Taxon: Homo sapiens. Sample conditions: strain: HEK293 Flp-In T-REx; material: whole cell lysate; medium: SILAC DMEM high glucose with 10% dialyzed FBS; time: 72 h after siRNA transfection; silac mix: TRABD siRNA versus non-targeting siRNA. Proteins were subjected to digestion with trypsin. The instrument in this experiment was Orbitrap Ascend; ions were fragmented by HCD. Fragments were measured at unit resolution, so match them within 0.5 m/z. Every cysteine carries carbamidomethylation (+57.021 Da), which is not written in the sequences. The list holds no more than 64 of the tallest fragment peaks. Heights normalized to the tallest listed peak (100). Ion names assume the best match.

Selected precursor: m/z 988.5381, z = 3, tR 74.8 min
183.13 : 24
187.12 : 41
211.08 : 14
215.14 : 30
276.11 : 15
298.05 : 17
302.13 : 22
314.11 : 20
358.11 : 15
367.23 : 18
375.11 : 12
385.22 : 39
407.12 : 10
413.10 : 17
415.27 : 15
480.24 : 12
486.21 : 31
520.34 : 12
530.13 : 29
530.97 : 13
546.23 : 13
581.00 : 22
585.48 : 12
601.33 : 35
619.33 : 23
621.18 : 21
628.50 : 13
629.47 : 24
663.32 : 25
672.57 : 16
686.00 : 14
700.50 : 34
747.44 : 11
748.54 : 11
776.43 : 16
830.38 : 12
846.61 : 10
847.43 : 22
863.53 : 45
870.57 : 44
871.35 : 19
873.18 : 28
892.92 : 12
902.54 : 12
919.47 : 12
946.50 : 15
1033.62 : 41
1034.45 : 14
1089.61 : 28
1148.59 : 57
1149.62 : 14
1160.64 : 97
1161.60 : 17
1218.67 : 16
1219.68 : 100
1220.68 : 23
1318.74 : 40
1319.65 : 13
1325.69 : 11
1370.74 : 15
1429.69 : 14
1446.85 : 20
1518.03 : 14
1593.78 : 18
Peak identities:
302.13: y2
415.27: y3
601.33: y5
700.50: y6
870.57: y8
1033.62: y9
1148.59: y10
1219.68: y11
1318.74: y12
1446.85: y13
1593.78: y14
902.54: y16(2+)
1325.69: y24(2+)
215.14: b2
314.11: b3
385.22: b4
748.54: b7
863.53: b8
1089.61: b10
1160.64: b11
581.00: b11(2+)
629.47: b12(2+)
1370.74: b13
686.00: b13(2+)
873.18: b16(2+)
367.23: b4-H2O
187.12: a2
1034.45: y9 isotope
1149.62: y10 isotope
1161.60: b11 isotope
1220.68: y11 isotope
1319.65: y12 isotope
Peptide matches:
  TIVAINK[Label:13C(6)15N(2)]DPEAPIFQVADYGIVADLFK[Label:13C(6)15N(2)] (near certain, 99%)
Mods: a heavy SILAC label on K7 and a heavy SILAC label on K27 | Calculated mass: 2962.6027 Da | Share of listed intensity explained: 65% | Bonds covered: 19 of 26 | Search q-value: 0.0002 | Source protein: Electron transfer flavoprotein subunit alpha, mitochondrial (ETFA, P13804) | Organism: Homo sapiens | Measured neutral mass: 2962.592 Da